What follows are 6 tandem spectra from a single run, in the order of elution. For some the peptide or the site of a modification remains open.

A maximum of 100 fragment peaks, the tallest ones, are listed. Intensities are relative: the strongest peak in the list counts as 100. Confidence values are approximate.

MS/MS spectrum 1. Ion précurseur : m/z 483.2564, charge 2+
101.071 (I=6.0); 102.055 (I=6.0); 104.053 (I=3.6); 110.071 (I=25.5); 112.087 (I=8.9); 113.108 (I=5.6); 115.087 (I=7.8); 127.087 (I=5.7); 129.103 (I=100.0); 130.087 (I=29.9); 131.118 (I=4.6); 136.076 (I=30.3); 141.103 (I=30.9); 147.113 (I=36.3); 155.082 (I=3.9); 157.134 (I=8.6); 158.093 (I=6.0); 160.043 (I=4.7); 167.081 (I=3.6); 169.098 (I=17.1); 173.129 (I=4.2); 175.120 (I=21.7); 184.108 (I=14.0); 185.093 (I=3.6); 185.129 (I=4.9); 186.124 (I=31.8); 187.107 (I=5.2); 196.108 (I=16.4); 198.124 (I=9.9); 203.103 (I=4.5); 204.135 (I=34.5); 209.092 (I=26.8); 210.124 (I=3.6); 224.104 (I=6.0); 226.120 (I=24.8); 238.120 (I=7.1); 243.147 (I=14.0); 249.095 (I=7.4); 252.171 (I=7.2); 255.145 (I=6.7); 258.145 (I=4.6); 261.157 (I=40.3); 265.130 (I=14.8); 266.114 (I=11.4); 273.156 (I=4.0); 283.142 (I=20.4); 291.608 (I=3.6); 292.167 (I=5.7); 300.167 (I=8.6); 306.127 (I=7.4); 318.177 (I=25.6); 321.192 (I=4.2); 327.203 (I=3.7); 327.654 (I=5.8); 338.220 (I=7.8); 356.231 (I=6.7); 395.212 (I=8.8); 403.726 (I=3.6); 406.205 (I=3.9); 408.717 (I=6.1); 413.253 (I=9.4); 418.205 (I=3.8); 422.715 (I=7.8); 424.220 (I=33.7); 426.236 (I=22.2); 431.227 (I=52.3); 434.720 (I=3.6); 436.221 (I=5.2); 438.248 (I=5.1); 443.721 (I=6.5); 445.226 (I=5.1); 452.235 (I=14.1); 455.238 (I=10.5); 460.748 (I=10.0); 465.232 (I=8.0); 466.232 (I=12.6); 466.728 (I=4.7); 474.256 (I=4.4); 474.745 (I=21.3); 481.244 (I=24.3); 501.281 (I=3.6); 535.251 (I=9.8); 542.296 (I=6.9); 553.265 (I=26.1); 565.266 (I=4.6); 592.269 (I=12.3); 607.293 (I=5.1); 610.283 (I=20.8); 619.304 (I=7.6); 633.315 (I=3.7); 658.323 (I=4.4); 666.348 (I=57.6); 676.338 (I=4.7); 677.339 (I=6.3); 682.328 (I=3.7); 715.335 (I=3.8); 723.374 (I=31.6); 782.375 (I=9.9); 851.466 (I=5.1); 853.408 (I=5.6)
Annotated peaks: 147.113 [y1 +K] | 204.135 [y2 +G] | 261.157 [y3 +G] | 424.220 [y4 +Y] | 553.265 [y5 +E] | 666.348 [y6 +L] | 851.466 [y7 +K[+57.0215]] | 426.236 [y7++] | 300.167 [b2 +NK[+57.0215]] | 413.253 [b3 +L] | 542.296 [b4 +E] | 129.103 [y1-H2O] | 130.087 [y1-NH3] | 186.124 [y2-H2O] | 187.107 [y2-NH3] | 243.147 [y3-H2O] | 535.251 [y5-H2O] | 283.142 [b2-NH3] | 474.256 [p-H2O++] | 474.745 [p-NH3++] | 102.055 [immonium E] | 136.076 [immonium Y]
Suggested sequence: NK[+57.0215]LEYGGK (likely); else [+57.0215]-NKLEYGGK (unlikely)
Neutral mass: 964.498 Da

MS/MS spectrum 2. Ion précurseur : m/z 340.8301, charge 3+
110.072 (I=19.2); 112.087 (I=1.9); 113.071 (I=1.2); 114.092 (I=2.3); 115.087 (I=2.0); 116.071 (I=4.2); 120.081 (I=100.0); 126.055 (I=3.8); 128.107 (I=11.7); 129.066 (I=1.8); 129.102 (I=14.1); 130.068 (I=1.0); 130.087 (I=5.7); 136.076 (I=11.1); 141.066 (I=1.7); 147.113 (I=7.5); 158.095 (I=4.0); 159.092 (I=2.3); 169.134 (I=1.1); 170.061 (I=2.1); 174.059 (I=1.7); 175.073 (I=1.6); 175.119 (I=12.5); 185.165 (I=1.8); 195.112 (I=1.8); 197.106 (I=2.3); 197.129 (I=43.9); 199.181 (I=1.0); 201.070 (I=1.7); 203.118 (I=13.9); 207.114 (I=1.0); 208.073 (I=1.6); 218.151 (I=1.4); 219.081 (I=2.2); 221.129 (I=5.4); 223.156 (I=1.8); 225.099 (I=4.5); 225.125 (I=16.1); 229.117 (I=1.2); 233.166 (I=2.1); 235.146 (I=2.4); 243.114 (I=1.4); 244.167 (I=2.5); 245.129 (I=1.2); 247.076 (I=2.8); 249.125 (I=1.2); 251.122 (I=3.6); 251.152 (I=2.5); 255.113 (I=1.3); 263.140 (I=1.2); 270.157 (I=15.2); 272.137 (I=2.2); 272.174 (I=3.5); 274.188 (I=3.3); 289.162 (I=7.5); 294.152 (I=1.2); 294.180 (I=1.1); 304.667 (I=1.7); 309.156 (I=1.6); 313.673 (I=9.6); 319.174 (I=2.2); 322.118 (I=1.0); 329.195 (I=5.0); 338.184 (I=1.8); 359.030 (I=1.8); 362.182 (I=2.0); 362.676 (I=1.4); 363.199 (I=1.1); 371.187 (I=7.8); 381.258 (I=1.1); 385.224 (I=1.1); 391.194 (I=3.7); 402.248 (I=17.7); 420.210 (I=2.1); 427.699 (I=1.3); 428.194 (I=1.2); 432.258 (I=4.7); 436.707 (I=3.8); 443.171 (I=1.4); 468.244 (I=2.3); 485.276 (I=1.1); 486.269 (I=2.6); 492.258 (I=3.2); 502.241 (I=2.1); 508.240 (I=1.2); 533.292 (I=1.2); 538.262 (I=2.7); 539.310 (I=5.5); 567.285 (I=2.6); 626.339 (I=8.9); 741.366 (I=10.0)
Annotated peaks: 175.119 [y1 +R] | 289.162 [y2 +N] | 402.248 [y3 +L] | 539.310 [y4 +H] | 270.157 [y4++] | 626.339 [y5 +S] | 313.673 [y5++] | 741.366 [y6 +D] | 371.187 [y6++] | 436.707 [y7++ +M] | 158.095 [y1-NH3] | 272.137 [y2-NH3] | 385.224 [y3-NH3] | 304.667 [y5-H2O++] | 362.182 [y6-H2O++] | 362.676 [y6-NH3++] | 427.699 [y7-H2O++] | 428.194 [y7-NH3++] | 251.122 [a2] | 197.106 [internal SH-CO] | 219.081 [internal MD-CO] | 223.156 [internal HL-CO] | 225.099 [internal SH] | 247.076 [internal MD] | 251.152 [internal HL] | 338.184 [internal SHL] | 110.072 [immonium H] | 112.087 [immonium R-NH3] | 120.081 [immonium F]
Suggested sequence: FMDSHLNR selected as M+1 (confident)
Formula: C43H66N14O13S; Neutral mass: 1019.468 Da (M+1 peak); Residues whose order the peaks leave open: none

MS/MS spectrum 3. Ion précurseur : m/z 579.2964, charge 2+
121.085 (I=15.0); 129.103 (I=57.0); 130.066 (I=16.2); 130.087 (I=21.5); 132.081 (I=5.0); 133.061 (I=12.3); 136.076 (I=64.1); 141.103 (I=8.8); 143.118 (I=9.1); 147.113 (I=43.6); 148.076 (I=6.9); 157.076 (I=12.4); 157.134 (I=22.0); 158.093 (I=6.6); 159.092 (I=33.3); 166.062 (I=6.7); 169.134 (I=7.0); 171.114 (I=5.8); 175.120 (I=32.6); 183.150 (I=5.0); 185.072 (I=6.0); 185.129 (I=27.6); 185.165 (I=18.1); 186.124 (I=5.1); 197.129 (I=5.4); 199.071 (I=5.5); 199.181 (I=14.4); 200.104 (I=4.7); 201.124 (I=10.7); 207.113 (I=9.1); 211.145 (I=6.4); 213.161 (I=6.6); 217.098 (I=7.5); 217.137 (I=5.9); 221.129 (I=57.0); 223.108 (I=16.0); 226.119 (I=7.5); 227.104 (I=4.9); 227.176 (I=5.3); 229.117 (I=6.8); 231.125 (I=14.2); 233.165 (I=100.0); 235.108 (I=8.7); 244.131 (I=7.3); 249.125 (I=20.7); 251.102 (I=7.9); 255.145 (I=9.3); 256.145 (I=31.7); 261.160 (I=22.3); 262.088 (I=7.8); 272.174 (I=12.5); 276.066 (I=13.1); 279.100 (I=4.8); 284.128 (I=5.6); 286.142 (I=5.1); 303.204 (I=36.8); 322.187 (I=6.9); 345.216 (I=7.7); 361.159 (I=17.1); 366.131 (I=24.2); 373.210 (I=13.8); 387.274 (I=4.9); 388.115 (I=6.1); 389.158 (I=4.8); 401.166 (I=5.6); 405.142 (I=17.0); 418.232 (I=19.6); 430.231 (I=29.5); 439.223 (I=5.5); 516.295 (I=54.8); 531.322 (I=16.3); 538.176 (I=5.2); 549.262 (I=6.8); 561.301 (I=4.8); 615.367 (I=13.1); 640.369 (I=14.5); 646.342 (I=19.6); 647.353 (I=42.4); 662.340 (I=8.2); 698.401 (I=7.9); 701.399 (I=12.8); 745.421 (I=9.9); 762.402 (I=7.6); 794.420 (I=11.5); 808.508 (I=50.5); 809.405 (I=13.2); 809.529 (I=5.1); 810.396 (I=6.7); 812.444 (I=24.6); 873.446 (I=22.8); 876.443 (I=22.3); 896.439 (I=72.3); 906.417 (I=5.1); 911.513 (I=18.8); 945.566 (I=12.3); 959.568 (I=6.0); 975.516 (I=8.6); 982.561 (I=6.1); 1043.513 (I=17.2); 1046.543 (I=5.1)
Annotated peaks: 147.113 [y1 +K] | 303.204 [y3 +GV] | 418.232 [y4 +D] | 646.342 [y6 +DI] | 809.405 [y7 +Y] | 896.439 [y8 +S] | 1043.513 [y9 +F] | 261.160 [b2 +LF] | 129.103 [y1-H2O] | 130.087 [y1-NH3] | 233.165 [a2] | 286.142 [internal IDG] | 366.131 [internal SYD] | 401.166 [internal DIDG] | 136.076 [immonium Y]
Suggested sequence: LFSYDIDGVK selected as M+1 (probable)
Formula: C54H81N11O17; Neutral mass: 1156.578 Da (M+1 peak); Residues whose order the peaks leave open: D5-I6, G8-V9

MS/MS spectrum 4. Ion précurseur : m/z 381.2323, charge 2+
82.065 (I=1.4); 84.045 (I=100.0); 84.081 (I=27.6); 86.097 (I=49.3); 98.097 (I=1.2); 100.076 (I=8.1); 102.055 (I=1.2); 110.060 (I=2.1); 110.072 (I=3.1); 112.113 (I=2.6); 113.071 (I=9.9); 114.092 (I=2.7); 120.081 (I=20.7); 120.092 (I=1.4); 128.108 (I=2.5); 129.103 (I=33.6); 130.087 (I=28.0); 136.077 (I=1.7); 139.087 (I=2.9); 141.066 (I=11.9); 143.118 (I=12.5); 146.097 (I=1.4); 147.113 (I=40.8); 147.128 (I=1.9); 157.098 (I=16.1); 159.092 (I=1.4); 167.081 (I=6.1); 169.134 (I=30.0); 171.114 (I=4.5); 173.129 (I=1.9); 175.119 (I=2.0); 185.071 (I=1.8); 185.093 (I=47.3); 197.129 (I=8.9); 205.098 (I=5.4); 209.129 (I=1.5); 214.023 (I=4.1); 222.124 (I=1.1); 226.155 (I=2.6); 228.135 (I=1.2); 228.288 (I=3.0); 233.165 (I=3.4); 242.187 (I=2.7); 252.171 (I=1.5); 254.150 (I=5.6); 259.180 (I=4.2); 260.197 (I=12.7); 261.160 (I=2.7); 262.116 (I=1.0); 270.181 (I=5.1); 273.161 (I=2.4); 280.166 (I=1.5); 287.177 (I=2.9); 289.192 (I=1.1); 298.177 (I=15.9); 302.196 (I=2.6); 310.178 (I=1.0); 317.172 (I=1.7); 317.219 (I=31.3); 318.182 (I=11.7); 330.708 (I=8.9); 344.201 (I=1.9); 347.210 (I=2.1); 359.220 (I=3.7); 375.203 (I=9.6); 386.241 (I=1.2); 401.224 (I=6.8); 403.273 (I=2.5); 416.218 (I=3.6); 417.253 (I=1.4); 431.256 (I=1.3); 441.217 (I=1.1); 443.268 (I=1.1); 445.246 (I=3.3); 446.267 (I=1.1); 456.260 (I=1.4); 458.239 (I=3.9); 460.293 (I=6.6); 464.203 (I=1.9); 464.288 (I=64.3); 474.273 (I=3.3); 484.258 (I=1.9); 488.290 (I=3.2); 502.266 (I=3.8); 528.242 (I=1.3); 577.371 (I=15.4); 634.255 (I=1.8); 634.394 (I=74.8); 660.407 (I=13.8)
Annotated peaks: 147.113 [y1 +K] | 260.197 [y2 +L] | 317.219 [y3 +G] | 464.288 [y4 +F] | 577.371 [y5 +L] | 289.192 [y5++] | 634.394 [y6 +G] | 185.093 [b2 +[+26.0157]-TG] | 298.177 [b3 +L] | 445.246 [b4 +F] | 502.266 [b5 +G] | 129.103 [y1-H2O] | 130.087 [y1-NH3] | 242.187 [y2-H2O] | 167.081 [b2-H2O] | 280.166 [b3-H2O] | 484.258 [b5-H2O] | 100.076 [a1] | 157.098 [a2] | 270.181 [a3] | 417.253 [a4] | 474.273 [a5] | 143.118 [internal GL-CO] | 171.114 [internal GL] | 205.098 [internal FG] | 233.165 [internal LF-CO] | 261.160 [internal LF] | 318.182 [internal GLF] | 375.203 [internal GLFG] | 84.081 [immonium K-NH3] | 86.097 [immonium L/I] | 120.081 [immonium F]
Suggested sequence: [+26.0157]-TGLFGLK (likely)
Neutral mass: 760.450 Da

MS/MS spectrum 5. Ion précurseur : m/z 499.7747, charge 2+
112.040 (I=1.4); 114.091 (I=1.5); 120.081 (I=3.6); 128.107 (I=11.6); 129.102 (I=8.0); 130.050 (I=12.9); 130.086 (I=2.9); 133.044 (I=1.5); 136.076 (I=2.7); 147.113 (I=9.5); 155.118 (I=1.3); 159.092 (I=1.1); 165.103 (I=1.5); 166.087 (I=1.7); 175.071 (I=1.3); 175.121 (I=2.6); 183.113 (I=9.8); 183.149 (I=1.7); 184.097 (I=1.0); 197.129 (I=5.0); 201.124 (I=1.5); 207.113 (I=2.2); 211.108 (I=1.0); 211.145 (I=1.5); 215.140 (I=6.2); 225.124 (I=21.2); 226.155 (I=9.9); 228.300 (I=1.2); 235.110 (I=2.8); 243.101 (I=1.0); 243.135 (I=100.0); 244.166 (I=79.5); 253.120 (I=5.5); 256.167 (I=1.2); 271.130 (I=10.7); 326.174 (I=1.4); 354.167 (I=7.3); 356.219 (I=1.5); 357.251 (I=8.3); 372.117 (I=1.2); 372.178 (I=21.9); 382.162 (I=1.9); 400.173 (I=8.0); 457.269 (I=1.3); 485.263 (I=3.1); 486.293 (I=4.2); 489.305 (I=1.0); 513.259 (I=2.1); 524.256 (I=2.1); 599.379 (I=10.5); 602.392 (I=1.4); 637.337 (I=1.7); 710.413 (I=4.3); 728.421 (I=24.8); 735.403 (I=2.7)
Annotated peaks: 147.113 [y1 +K] | 244.166 [y2 +P] | 357.251 [y3 +I] | 486.293 [y4 +E] | 599.379 [y5 +L] | 728.421 [y6 +E] | 271.130 [b2 +[+42.0106]-DI] | 400.173 [b3 +E] | 513.259 [b4 +L] | 129.102 [y1-H2O] | 130.086 [y1-NH3] | 226.155 [y2-H2O] | 710.413 [y6-H2O] | 253.120 [b2-H2O] | 382.162 [b3-H2O] | 130.050 [a1] | 243.135 [a2] | 372.178 [a3] | 485.263 [a4] | 183.149 [internal IP-CO] | 211.145 [internal IP] | 356.219 [internal IEL]
Suggested sequence: [+42.0106]-DIELEIPK (likely)
Neutral mass: 997.535 Da

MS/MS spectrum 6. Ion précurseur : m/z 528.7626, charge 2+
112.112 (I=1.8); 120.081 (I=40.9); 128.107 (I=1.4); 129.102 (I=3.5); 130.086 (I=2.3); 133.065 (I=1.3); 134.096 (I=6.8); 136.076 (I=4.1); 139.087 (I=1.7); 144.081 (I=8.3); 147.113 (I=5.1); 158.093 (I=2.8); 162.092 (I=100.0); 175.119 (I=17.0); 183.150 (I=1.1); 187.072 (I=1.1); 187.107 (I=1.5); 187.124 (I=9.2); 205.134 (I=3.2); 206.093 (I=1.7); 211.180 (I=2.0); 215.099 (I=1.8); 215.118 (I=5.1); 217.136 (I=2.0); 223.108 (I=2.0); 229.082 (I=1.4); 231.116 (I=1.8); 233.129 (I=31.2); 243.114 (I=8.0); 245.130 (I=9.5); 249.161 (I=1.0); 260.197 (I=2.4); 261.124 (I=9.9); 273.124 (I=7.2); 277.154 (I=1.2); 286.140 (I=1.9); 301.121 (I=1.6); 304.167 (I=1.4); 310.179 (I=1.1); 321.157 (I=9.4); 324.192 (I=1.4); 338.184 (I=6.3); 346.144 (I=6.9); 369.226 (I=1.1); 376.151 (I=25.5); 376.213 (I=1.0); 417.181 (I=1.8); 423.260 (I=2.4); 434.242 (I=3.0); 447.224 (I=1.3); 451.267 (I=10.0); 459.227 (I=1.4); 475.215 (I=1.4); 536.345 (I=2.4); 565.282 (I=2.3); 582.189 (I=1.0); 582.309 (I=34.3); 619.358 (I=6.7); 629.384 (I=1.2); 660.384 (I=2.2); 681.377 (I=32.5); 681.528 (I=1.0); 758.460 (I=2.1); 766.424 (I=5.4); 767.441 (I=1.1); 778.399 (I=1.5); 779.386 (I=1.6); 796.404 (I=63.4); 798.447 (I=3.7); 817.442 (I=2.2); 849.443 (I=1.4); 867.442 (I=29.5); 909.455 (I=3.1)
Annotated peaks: 175.119 [y1 +R] | 338.184 [y2 +Y] | 451.267 [y3 +I] | 582.309 [y4 +M] | 681.377 [y5 +V] | 796.404 [y6 +D] | 867.442 [y7 +A] | 261.124 [b2 +[+42.0106]-FA] | 376.151 [b3 +D] | 158.093 [y1-NH3] | 321.157 [y2-NH3] | 434.242 [y3-NH3] | 565.282 [y4-NH3] | 778.399 [y6-H2O] | 243.114 [b2-H2O] | 162.092 [a1] | 233.129 [a2] | 187.072 [internal AD] | 231.116 [internal VM] | 249.161 [internal IY-CO] | 277.154 [internal IY] | 286.140 [internal ADV] | 346.144 [internal DVM] | 417.181 [internal ADVM] | 459.227 [internal DVMI] | 120.081 [immonium F] | 136.076 [immonium Y]
Suggested sequence: [+42.0106]-FADVMIYR (probable)
Formula: C49H73N11O13S; Neutral mass: 1055.511 Da; Residues whose order the peaks leave open: none

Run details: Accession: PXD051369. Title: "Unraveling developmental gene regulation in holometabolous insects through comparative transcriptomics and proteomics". The biological source of the sample is Bombyx mori. For digestion, trypsin was used. Fragmentation by HCD; spectra measured on Orbitrap Exploris 480.